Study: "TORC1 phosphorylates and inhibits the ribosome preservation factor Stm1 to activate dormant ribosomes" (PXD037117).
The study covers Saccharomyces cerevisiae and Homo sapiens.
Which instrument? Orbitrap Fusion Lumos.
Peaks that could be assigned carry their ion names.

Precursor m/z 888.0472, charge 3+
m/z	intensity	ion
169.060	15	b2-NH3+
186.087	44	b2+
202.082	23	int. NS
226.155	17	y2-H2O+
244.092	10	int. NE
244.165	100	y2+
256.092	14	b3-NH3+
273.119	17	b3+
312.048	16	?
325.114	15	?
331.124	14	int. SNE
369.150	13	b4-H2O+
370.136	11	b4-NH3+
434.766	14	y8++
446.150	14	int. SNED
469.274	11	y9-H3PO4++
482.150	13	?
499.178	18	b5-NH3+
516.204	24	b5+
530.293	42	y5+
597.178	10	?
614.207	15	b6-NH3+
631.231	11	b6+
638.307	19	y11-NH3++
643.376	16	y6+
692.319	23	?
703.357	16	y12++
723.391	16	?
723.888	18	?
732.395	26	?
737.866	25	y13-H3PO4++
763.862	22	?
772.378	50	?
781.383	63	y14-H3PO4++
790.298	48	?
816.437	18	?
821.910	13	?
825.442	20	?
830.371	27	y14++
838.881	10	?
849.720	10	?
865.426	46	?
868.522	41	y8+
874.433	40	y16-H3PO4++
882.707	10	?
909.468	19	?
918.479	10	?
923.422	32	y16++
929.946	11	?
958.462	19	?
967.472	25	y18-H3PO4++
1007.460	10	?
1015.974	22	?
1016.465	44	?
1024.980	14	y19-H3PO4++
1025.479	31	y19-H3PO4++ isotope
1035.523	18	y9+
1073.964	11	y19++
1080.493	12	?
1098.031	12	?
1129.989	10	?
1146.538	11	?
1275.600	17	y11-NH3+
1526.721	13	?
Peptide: ANSNEDGESVSS[Phospho]IQES[Phospho]PKISAQPK
Assignment confidence: likely
Alternatives: ANSNEDGESVS[Phospho]SIQES[Phospho]PKISAQPK (long shot)
Same sequence; the site is what is uncertain.
Precursor neutral mass: 2661.120 Da